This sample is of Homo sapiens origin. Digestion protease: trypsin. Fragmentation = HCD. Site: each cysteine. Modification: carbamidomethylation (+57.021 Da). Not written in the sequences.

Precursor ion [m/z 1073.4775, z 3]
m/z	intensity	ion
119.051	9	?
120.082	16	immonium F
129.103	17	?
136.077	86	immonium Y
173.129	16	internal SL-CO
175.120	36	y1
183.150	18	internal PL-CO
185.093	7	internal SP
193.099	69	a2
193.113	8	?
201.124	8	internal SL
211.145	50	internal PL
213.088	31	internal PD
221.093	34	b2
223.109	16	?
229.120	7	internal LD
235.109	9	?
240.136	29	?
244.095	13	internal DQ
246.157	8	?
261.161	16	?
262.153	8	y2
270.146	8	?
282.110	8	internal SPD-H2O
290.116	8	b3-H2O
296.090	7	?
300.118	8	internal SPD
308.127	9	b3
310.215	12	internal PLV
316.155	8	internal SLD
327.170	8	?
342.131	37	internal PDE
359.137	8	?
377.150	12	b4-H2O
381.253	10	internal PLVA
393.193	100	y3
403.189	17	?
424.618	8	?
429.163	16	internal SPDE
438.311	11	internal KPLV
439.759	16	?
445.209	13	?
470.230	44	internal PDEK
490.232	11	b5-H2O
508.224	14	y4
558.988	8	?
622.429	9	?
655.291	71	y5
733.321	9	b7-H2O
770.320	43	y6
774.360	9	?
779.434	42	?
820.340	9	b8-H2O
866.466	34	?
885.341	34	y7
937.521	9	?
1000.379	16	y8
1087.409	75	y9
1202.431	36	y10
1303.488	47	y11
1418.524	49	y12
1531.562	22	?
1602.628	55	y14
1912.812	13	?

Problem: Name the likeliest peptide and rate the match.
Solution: GYSSLDQSPDEKPLVALDTDSDDDFDMSR, probability 99%

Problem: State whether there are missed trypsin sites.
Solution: Missed cleavages: none.